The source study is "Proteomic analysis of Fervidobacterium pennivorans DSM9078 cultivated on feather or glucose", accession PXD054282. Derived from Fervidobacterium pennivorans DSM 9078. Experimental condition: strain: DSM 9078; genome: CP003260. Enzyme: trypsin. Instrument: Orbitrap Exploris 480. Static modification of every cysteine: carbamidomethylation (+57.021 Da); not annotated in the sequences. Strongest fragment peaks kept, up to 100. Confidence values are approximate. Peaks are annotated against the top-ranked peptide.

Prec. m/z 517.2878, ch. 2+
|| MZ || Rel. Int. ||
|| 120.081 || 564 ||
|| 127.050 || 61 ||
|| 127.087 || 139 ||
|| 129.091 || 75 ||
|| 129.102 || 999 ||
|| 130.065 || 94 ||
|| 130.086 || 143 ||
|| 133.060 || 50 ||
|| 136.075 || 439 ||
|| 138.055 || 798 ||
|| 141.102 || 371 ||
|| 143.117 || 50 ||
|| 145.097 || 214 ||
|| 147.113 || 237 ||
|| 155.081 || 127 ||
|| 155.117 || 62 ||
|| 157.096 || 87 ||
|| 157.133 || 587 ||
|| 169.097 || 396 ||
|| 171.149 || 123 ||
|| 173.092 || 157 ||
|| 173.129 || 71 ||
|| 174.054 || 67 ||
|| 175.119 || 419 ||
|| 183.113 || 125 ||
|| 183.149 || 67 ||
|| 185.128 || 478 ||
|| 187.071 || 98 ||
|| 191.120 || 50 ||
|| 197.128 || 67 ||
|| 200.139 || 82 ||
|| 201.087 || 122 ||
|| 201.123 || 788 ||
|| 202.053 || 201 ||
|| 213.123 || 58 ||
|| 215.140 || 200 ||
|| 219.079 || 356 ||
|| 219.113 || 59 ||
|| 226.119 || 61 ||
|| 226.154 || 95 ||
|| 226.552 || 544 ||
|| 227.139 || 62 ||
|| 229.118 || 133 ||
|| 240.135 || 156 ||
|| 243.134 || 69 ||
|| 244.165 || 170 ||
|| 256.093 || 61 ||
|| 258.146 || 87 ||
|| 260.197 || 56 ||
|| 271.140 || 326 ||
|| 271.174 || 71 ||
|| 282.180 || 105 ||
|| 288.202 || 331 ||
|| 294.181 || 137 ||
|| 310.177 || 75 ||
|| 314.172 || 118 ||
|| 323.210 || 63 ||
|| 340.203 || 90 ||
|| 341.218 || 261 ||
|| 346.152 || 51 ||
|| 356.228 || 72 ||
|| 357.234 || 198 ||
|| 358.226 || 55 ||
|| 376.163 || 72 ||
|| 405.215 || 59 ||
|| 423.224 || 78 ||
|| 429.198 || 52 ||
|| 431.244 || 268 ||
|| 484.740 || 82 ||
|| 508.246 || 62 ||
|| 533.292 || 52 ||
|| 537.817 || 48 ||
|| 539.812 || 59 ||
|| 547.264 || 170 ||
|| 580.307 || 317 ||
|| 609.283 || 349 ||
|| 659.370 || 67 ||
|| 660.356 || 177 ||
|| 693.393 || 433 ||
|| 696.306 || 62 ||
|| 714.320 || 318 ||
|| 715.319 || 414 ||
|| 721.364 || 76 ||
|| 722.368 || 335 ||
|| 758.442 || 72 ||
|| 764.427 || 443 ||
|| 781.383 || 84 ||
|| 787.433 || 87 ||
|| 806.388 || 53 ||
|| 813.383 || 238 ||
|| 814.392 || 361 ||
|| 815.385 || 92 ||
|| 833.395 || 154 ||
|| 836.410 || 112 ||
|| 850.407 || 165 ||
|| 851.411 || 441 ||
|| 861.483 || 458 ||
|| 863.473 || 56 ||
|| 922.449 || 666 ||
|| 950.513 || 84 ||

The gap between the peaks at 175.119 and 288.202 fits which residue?
Gap 113.083: leucine or isoleucine (L/I), residue mass 113.084.

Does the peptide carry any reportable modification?
No, none.

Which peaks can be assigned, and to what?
[(175.12, "y1"), (288.20, "y2"), (580.31, "y4"), (693.39, "y5"), (764.43, "y6"), (861.48, "y7"), (431.24, "y7++"), (173.09, "b2"), (271.17, "y2-NH3"), (155.08, "b2-H2O"), (145.10, "a2"), (136.08, "immonium Y")]

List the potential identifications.
ATPALYEIR [very high]

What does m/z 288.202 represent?
Identity of m/z 288.202: y2 - the last 2 residues (IR), charge 1+.

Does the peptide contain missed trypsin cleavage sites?
No.

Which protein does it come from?
Lecithin:cholesterol acyltransferase (Ferpe_1219, H9UCR4), residues 180 to 188.

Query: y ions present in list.
y1, y2, y4, y5, y6 and y7.